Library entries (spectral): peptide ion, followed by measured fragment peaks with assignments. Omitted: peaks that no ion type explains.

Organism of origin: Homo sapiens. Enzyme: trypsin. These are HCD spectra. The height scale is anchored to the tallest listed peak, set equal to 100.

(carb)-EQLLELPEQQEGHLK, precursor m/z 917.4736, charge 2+
mz 129.102 abund 5 y1-18
mz 173.056 abund 23 b1
mz 214.155 abund 7 int QL-28
mz 227.175 abund 5 int LL
mz 240.097 abund 6 int EQ-18
mz 242.149 abund 4 int QL
mz 243.134 abund 10 int LE
mz 258.108 abund 12 int EQ
mz 273.118 abund 5 a2
mz 283.103 abund 7 b2-18
mz 284.087 abund 7 b2-17
mz 301.114 abund 100 b2
mz 356.218 abund 8 int LLE
mz 386.204 abund 8 a3
mz 397.171 abund 8 b3-17
mz 397.255 abund 7 y3
mz 414.198 abund 81 b3
mz 454.277 abund 9 y4
mz 484.275 abund 4 int QLLE
mz 527.282 abund 24 b4
mz 533.268 abund 6 y9^2+
mz 565.308 abund 4 y5-18
mz 583.319 abund 5 y5
mz 694.352 abund 4 y6-17
mz 711.377 abund 5 y6
mz 839.434 abund 9 y7
mz 1065.531 abund 80 y9
mz 1178.615 abund 21 y10
mz 1307.656 abund 19 y11
mz 1420.748 abund 12 y12
Conf.: confident

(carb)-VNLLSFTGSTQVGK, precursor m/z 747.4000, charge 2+
mz 120.081 abund 43 immonium F
mz 129.103 abund 31 y1-18
mz 130.087 abund 15 y1-17
mz 143.082 abund 24 b1
mz 147.113 abund 21 y1
mz 173.129 abund 8 int LS-28
mz 200.140 abund 11 int NL-28
mz 201.124 abund 12 int LS
mz 204.135 abund 20 y2
mz 228.134 abund 11 int NL
mz 257.125 abund 100 b2
mz 303.204 abund 13 y3
mz 342.214 abund 26 a3
mz 370.209 abund 83 b3
mz 483.294 abund 16 b4
mz 552.317 abund 8 b5-18
mz 676.366 abund 21 y7
mz 777.411 abund 27 y8
mz 924.483 abund 25 y9
mz 1011.510 abund 51 y10
mz 1124.594 abund 23 y11
Conf.: confident